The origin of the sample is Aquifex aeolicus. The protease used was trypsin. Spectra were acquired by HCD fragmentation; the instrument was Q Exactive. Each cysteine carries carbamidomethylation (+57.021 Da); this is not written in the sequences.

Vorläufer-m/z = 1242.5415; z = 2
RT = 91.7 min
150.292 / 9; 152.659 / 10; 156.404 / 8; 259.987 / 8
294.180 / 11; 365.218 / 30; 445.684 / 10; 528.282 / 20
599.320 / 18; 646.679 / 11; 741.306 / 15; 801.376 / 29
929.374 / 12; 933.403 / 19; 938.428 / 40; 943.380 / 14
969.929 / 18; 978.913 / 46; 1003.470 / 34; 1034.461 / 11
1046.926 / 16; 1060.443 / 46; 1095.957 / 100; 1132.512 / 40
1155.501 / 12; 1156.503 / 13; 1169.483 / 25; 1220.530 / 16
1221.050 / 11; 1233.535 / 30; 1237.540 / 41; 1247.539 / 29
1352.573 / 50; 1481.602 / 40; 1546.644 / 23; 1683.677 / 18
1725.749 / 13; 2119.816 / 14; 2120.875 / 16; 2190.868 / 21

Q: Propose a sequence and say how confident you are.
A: TGEEEVRHPSDDEPFCAYAFK
Match probability: 0.99

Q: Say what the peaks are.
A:
294.180  y2
365.218  y3
528.282  y4
599.320  y5
1003.470  y8
1132.512  y9
1247.539  y10
1546.644  y13
969.929  y16^2
1034.461  y17^2
801.376  b7
938.428  b8
1237.540  b11
1352.573  b12
1481.602  b13
741.306  b13^2
1725.749  b15
943.380  b16^2
978.913  b17^2
1060.443  b18^2
2190.868  b19
1095.957  b19^2
1169.483  b20^2
1220.530  b11-17
1233.535  parent-18^2

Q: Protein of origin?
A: Elongation factor G (fusA, O66428), residues 299 to 319.

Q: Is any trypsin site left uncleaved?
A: 1 (after R7).